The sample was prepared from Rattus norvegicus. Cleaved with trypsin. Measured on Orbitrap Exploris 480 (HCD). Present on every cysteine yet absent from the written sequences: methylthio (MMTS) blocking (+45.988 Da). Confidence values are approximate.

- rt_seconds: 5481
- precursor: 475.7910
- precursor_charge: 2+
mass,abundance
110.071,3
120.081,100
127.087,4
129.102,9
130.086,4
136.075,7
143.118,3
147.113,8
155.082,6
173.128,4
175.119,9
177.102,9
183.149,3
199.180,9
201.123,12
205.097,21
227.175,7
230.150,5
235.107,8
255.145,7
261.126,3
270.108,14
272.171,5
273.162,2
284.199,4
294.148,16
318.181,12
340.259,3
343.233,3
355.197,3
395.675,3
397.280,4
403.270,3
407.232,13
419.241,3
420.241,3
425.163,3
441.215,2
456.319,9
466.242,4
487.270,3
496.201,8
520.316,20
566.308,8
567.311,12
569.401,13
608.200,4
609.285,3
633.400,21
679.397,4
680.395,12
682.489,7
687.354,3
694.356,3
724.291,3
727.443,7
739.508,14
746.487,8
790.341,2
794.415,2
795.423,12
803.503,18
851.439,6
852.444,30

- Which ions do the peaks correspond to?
  y1 +K (147.113); y2 +M[Oxidation] (294.148); y3 +L (407.232); y4 +L (520.316); y5 +L (633.400); y6 +L (746.487); y7 +G (803.503); b2 +FG (205.097); b3 +L (318.181); y1-H2O (129.102); y1-NH3 (130.086); y2-CH4SO (230.150); y3-CH4SO (343.233); y4-CH4SO (456.319); y5-CH4SO (569.401); y6-CH4SO (682.489); y7-CH4SO (739.508); a2 (177.102); LL-CO internal (199.180); LL internal (227.175); LM[Oxidation] internal (261.126); GLL internal (284.199); LLL internal (340.259); GLLL internal (397.280); immonium F (120.081)

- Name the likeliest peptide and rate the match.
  {"FGLLLLM[Oxidation]K": "99%"}